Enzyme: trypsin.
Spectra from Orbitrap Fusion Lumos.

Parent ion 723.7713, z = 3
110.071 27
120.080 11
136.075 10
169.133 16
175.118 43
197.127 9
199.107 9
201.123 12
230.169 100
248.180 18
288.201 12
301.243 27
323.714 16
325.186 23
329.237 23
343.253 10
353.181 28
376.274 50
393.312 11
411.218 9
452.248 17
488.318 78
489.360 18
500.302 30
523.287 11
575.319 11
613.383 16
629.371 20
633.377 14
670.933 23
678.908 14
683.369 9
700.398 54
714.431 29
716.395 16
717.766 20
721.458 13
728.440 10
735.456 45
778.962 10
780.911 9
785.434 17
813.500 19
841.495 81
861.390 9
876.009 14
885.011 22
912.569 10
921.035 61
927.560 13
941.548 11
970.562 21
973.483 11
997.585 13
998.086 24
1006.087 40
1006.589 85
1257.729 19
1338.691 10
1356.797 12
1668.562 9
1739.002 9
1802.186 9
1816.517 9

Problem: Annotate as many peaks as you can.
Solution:
175.118 → y1+
288.201 → y2+
488.318 → y4+
700.398 → y6+
1257.729 → y9+
629.371 → y9++
1356.797 → y10+
678.908 → y10++
728.440 → y11++
778.962 → y12++
921.035 → y15++
329.237 → b1+
500.302 → b3+
613.383 → b4+
714.431 → b5+
813.500 → b6+
912.569 → b7+
670.933 → b9++
735.456 → b10++
841.495 → b12++
885.011 → b13++
941.548 → b14++
998.086 → b15++
683.369 → y6-NH3+
876.009 → b13-H2O++
301.243 → a1+
717.766 → p-H2O+++
201.123 → TV internal
230.169 → tag ion

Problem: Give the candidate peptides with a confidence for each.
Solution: [TMT6plex]-VGNLTVVAK[TMT6plex]EPDSILR 0.99

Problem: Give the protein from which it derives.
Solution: Aspartate aminotransferase (GOT1, A0ABI7YEG4), residues 268 to 283.

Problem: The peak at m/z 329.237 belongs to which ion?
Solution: The ion observed at m/z 329.237 is b1+. It represents the first residue (V), charge 1+.

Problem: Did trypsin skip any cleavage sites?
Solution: Missed after K9; count 1.

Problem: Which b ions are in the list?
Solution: b1, b3, b4, b5, b6, b7, b9, b10, b12, b13, b14 and b15.